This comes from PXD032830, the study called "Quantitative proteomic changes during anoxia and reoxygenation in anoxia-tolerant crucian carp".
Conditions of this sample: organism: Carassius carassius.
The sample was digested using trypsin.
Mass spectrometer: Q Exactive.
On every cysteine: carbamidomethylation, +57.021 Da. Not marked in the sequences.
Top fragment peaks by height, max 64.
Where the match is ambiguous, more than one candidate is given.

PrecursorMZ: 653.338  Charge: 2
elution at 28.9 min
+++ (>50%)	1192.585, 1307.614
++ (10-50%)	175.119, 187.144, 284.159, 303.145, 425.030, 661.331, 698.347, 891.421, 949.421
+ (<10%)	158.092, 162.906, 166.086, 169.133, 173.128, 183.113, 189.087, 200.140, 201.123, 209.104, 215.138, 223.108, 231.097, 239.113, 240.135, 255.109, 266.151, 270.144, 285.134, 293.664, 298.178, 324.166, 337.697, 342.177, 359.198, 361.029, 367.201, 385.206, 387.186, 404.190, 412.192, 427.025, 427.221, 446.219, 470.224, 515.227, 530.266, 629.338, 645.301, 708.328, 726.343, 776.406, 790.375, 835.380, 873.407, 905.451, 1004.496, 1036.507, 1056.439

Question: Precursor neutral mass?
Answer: The neutral mass is 1304.661 Da, from (m/z − 1.00728) × 2.

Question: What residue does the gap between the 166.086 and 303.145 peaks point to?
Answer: Measured gap 137.059 versus residue mass 137.059: a match to histidine (H).

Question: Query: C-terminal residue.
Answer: Phenylalanine (F).

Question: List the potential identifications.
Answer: ISTITEKETHF
Probability correct: 0.99

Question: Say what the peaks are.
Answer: 166.086 is y1, 303.145 is y2, 404.190 is y3, 661.331 is y5, 790.375 is y6, 891.421 is y7, 446.219 is y7^2, 1004.496 is y8, 1192.585 is y10, 201.123 is b2, 285.134 is y2-H2O, 515.227 is y4-H2O, 873.407 is y7-H2O, 183.113 is b2-H2O, 284.159 is b3-H2O, 173.128 is a2, 387.186 is EKE internal
Likely co-fragmented peptide: DRMEFVGNPSR/2 at m/z 654.31, with 175.119 is y1, 530.266 is y5, 629.338 is y6, 776.406 is y7, 835.380 is b7, 905.451 is y8, 949.421 is b8